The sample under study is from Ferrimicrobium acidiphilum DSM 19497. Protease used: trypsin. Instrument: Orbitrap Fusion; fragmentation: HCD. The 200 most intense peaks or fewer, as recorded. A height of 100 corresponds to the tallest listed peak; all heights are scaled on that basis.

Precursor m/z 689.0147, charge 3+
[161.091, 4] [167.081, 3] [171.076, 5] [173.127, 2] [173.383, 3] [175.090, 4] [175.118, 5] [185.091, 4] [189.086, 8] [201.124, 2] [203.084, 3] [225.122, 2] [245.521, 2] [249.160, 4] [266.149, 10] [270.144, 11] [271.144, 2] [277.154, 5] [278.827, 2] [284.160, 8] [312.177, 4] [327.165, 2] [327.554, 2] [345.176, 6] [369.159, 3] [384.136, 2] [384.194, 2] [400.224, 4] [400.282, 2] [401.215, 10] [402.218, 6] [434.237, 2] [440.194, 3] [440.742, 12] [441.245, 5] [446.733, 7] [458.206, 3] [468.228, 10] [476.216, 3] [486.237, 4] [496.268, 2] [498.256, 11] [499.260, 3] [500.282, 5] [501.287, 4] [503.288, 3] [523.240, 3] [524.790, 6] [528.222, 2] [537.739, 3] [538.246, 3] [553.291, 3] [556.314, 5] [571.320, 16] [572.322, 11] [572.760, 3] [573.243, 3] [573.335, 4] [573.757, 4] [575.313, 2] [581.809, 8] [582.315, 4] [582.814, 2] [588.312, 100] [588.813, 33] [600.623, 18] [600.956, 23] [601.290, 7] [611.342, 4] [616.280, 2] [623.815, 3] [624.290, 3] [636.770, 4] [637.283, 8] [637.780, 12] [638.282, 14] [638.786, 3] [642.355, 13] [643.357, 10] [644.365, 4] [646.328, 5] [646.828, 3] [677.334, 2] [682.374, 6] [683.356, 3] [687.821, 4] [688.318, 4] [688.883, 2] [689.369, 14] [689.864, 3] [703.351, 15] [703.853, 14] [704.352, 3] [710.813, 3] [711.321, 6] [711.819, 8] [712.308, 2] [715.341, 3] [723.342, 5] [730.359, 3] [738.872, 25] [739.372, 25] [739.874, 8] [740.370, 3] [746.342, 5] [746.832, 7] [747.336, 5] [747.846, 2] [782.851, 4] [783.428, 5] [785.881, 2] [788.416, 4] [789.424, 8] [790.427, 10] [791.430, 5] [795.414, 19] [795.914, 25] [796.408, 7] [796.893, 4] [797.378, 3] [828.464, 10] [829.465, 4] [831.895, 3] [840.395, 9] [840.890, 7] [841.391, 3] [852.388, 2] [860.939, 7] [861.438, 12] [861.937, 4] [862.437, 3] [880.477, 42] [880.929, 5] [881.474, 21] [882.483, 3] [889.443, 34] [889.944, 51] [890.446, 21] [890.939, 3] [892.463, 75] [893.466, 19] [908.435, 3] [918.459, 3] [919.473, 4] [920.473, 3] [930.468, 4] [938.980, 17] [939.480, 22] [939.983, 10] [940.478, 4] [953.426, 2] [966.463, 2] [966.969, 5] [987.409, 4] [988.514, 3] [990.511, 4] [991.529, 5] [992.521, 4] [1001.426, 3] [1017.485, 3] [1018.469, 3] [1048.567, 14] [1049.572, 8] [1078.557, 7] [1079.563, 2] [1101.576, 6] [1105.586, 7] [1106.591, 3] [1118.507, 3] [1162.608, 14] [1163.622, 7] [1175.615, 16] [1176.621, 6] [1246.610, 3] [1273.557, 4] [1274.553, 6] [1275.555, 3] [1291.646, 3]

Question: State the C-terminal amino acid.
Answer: That is arginine (R).

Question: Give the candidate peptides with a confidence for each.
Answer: STVGMLANEGGPAPTAIWHR
Certainty: very high
Not ruled out: none found

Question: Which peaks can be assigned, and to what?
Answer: 161.091 a_2, 171.076 b_2-H2O, 175.118 y_1, 189.086 b_2, 266.149 internal PAP, 270.144 b_3-H2O, 312.177 y_2, 327.165 b_4-H2O, 345.176 b_4, 440.742 y_7^2+, 441.245 y_7^2+ isotope, 458.206 b_5-H2O, 476.216 b_5, 498.256 y_3, 499.260 y_3 isotope, 524.790 y_9^2+, 553.291 y_10^2+, 581.809 y_11^2+, 582.315 y_11^2+ isotope, 582.814 y_11^2+ 2nd isotope, 611.342 y_4, 646.328 y_12^2+, 646.828 y_12^2+ isotope, 682.374 y_5, 703.351 y_13^2+, 703.853 y_13^2+ isotope, 704.352 y_13^2+ 2nd isotope, 730.359 y_14-NH3^2+, 738.872 y_14^2+, 739.372 y_14^2+ isotope, 739.874 y_14^2+ 2nd isotope, 740.370 y_14^2+ 3rd isotope, 783.428 y_6, 795.414 y_15^2+, 795.914 y_15^2+ isotope, 860.939 y_16^2+, 861.438 y_16^2+ isotope, 861.937 y_16^2+ 2nd isotope, 862.437 y_16^2+ 3rd isotope, 880.477 y_7, 880.929 y_17-NH3^2+, 881.474 y_7 isotope, 882.483 y_7 2nd isotope, 889.443 y_17^2+, 889.944 y_17^2+ isotope, 890.446 y_17^2+ 2nd isotope, 930.468 y_18-NH3^2+, 938.980 y_18^2+, 939.480 y_18^2+ isotope, 939.983 y_18^2+ 2nd isotope, 940.478 y_18^2+ 3rd isotope, 1048.567 y_9, 1049.572 y_9 isotope, 1105.586 y_10, 1106.591 y_10 isotope, 1162.608 y_11, 1291.646 y_12
Likely interfering peptide: MDFVHHGTFAEFAAVPER, charge 3, m/z 687.66; its peaks: 401.215 y_3, 500.282 y_4, 571.320 y_5, 642.355 y_6, 789.424 y_7